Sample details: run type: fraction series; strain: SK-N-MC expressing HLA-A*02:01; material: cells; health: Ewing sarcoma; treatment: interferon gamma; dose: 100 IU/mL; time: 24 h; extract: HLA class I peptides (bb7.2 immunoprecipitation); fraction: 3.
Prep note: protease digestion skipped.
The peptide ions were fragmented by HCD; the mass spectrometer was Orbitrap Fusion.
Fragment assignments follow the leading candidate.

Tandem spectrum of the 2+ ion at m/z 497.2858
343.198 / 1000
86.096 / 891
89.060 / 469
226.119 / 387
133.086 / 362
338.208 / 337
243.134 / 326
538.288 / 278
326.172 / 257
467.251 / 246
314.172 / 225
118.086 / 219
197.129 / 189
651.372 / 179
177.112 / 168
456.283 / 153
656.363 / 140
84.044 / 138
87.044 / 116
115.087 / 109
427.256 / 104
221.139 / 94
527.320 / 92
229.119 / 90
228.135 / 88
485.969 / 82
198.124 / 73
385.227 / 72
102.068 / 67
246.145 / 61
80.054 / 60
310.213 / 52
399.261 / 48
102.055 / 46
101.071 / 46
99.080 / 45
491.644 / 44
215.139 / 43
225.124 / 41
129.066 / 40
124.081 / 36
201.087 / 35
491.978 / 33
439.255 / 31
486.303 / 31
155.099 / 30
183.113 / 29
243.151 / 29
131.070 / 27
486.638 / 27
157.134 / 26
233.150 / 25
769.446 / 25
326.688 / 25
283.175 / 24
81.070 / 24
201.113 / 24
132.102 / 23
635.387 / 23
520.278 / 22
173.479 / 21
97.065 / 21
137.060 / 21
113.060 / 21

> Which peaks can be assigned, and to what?
118.086 is y1 +V; 246.145 is y2 +Q; 343.198 is y3 +P; 456.283 is y4 +I; 527.320 is y5 +A; 656.363 is y6 +E; 769.446 is y7 +L; 225.124 is b2 +(pyro)-QI; 338.208 is b3 +L; 467.251 is b4 +E; 538.288 is b5 +A; 651.372 is b6 +I; 228.135 is y2-H2O; 229.119 is y2-NH3; 326.172 is y3-NH3; 439.255 is y4-NH3; 520.278 is b5-H2O; 84.044 is a1; 197.129 is a2; 310.213 is a3; 198.124 is internal PQ-CO; 201.087 is internal EA; 215.139 is internal LE-CO; 226.119 is internal PQ; 243.134 is internal LE; 314.172 is internal LEA; 427.256 is internal ILEA; 86.096 is imm(L/I); 101.071 is imm(Q); 102.055 is imm(E)

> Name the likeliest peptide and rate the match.
(pyro)-QILEAIPQV
Confidence in the match: 0.99

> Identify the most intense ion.
m/z 343.198 corresponds to y3, i.e. the last 3 residues (PQV), charge 1+.

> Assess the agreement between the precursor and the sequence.
The calculated m/z comes out at 497.2844, for an error of +2.8 ppm.